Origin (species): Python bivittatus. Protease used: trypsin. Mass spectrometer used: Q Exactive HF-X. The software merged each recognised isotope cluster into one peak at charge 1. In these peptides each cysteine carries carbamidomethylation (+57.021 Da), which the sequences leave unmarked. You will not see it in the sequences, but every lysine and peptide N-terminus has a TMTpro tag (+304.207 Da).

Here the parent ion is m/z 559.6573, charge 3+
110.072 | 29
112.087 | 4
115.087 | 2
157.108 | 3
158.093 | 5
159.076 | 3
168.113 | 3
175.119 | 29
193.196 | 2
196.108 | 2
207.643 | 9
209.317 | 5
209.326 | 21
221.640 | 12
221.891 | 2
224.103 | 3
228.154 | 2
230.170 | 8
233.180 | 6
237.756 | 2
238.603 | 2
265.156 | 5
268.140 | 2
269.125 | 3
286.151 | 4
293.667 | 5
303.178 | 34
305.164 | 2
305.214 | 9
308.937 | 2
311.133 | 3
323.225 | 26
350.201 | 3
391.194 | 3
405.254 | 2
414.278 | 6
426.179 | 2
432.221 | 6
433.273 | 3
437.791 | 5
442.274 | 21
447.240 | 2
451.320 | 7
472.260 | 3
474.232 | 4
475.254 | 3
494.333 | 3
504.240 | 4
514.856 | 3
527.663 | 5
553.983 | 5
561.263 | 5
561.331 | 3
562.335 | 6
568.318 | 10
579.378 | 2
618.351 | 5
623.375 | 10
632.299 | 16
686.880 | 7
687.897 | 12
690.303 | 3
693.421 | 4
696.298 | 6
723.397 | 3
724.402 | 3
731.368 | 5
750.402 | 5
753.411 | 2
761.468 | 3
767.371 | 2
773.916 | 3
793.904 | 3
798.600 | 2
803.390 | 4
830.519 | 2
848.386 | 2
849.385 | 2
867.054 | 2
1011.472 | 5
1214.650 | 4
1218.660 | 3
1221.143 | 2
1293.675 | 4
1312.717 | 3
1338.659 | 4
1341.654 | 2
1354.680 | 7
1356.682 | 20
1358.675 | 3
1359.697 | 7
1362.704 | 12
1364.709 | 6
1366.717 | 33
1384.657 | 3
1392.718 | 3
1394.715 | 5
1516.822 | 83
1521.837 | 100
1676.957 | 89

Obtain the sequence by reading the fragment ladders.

In neutral form, the 3+ precursor at m/z 559.6573 has a mass of 1675.950 Da.

y ladder as read from the C-terminus, with water plus a proton (19.018) as the base:
y1 175.119: +156.101 = R
y2 303.178: +128.059 = Q
y3 432.221: +129.043 = E
y4 561.263: +129.042 = E
y5 690.303: +129.040 = E
y6 803.390: +113.087 = L/I
From the last y ion up to MH+: 873.57 = a gap that could be H + K(+304.21), after taking off the terminal +304.21

Together the steps give [gap 873.57]LEEEQR, with each open stretch written as its mass. L is written for L/I.

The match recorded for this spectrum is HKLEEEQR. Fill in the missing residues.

Gap 873.57 -> (tmtpro)-HK(tmtpro) (873.568)
Peptide mass: 1675.950 Da (calculated).

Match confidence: near certain, 99%
Interpreted peaks: imm(H) at 110.072, imm(R-NH3) at 112.087, y1-H2O at 157.108, y1-NH3 at 158.093, y1 at 175.119, b1^2+ at 221.640, y2-NH3 at 286.151, y2 at 303.178, intact tag at 305.214, a1 at 414.278, y3 at 432.221, b2^2+ at 437.791, b1 at 442.274, b3^2+ at 494.333, p-NH3^3+ at 553.983, y4 at 561.263, y7^2+ at 618.351, b5^2+ at 623.375, b6^2+ at 687.897, y5 at 690.303, y6 at 803.390, y7-NH3 at 1218.660, p at 1676.957